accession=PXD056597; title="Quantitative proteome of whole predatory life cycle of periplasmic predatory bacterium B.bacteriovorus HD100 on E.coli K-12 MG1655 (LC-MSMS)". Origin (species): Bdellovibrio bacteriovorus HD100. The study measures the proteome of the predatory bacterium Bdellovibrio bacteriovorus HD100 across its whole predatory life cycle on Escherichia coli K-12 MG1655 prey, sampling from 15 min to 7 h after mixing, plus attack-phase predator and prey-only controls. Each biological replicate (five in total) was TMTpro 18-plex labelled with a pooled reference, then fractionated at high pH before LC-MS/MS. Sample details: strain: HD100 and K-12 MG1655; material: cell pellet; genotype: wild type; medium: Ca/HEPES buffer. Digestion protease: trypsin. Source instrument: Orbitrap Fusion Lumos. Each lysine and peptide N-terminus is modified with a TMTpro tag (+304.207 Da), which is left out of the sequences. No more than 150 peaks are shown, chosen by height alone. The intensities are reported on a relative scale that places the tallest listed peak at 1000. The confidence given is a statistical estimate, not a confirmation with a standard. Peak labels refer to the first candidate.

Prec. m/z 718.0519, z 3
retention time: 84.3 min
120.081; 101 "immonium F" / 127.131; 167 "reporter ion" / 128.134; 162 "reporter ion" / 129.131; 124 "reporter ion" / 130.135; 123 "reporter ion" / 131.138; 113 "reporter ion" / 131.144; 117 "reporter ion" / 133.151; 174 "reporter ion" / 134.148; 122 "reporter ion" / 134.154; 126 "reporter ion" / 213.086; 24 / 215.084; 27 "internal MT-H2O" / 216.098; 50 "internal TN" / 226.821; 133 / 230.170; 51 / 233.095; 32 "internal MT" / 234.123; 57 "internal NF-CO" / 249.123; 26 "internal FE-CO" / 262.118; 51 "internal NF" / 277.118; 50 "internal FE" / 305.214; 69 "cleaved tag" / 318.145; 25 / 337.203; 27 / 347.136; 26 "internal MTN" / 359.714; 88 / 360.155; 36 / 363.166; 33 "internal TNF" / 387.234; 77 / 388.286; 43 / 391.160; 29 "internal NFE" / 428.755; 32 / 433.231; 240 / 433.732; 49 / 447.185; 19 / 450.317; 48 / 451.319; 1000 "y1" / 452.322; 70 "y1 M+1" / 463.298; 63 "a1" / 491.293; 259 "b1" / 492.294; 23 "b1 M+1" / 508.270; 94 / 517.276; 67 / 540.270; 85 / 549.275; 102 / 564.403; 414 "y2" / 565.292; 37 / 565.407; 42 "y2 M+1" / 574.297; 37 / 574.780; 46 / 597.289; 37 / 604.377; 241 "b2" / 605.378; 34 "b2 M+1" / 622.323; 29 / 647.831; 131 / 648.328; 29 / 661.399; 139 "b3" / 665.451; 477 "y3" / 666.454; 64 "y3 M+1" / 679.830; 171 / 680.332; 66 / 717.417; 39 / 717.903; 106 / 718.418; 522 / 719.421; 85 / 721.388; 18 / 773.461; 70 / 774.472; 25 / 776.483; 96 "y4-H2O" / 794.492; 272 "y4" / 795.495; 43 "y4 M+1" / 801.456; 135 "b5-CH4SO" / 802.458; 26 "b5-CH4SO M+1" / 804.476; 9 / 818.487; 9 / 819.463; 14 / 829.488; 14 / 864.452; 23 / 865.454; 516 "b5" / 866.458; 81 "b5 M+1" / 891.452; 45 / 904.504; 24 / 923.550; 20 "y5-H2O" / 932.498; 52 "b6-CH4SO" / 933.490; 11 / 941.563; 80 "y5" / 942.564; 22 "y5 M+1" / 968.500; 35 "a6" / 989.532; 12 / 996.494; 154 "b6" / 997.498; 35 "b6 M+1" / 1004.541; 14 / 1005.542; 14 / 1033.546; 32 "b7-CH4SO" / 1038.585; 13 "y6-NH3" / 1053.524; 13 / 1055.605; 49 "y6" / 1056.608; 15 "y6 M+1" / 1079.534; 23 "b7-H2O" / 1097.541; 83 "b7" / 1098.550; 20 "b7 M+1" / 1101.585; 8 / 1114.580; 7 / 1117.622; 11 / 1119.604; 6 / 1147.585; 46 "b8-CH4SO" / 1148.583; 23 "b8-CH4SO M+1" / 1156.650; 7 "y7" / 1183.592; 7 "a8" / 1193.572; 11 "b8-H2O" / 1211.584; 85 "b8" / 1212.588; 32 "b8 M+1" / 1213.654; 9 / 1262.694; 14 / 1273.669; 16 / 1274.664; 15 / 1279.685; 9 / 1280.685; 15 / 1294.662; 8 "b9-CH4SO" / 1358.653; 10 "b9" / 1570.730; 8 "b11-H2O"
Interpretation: WLGGM(ox)MTNFETIK
Match probability: 99%
Competing matches: none close
Modifications: oxidation on M5 | Monoisotopic mass: 2151.1354 Da | Precursor error: -0.7 ppm | Explained intensity: 69% | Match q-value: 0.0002 | From protein: Small ribosomal subunit protein uS2 (rpsB, Q6MGY6) | Protein positions: 96-108 | Protein's organism: Bdellovibrio bacteriovorus | Measured neutral mass: 2151.134 Da | Residues the ladder does not order: G4-M5